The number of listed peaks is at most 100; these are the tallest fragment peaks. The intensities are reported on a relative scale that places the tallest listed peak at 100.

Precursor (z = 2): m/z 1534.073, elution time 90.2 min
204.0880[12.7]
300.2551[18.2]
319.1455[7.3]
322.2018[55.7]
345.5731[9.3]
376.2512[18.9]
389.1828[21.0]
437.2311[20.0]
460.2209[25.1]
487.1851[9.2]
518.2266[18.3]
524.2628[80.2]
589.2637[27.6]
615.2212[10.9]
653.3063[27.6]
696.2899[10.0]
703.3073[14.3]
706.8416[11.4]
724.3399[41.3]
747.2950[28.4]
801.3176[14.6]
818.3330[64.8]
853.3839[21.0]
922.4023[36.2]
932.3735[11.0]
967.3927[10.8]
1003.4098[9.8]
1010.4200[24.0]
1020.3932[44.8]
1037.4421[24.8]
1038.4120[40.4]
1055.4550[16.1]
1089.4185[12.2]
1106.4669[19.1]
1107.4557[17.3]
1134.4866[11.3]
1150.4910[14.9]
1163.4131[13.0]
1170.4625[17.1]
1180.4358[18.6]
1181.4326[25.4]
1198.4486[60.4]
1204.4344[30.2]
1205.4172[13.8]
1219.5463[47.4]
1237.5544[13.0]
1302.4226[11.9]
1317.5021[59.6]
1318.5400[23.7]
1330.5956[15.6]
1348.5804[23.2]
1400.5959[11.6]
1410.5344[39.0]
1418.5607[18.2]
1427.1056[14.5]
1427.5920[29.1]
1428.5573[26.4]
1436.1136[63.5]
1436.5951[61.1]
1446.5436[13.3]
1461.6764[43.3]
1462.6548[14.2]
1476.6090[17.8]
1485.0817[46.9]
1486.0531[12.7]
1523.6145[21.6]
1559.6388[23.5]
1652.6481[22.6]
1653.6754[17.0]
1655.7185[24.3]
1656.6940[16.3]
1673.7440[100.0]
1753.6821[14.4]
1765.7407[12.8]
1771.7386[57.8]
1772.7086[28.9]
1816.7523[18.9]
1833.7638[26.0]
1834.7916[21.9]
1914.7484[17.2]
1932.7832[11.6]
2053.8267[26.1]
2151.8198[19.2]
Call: APYQENDGYC[Carbamidomethyl]PDLELS[Phospho]DS[Phospho]EAESDGNK[Label:2H(4)], probability 99%
Modified residues: carbamidomethylation on C10, phosphorylation on S16, phosphorylation on S18 and a SILAC label on K26
Calculated monoisotopic mass: 3066.1301 Da
Intensity explained: 48%
Bond coverage: 17 of 25
Source protein: Protein Jade-3 (JADE3, Q92613)
Residues: 759-784
Neutral mass: 3066.131 Da
Identified fragments: y3+ (322.2018), y4+ (437.2311), y5+ (524.2628), y6+ (653.3063), y7+ (724.3399), y8+ (853.3839), y9+ (1020.3932), y11+ (1302.4226), b4+ (460.2209), b5+ (589.2637), b6+ (703.3073), b7+ (818.3330), b9+ (1038.4120), b10+ (1198.4486), b12+ (1410.5344), b13+ (1523.6145), b14+ (1652.6481), b15+ (1765.7407), y9-H3PO4+ (922.4023), y10-H3PO4+ (1037.4421), y11-H3PO4+ (1204.4344), y14-H3PO4+ (1559.6388), y16-H3PO4+ (1771.7386), b10-H2O+ (1180.4358), b10-NH3+ (1181.4326), b16-H2O+ (1914.7484), a9+ (1010.4200), a10+ (1170.4625), precursor-H3PO4++ (1485.0817), int. PYQ (389.1828), int. PYQE (518.2266), int. PYQEND (747.2950)

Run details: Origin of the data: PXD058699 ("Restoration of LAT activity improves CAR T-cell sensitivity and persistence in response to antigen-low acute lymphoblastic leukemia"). Material from Homo sapiens was analysed. Protease used: trypsin. Acquired on Q Exactive HF-X with HCD.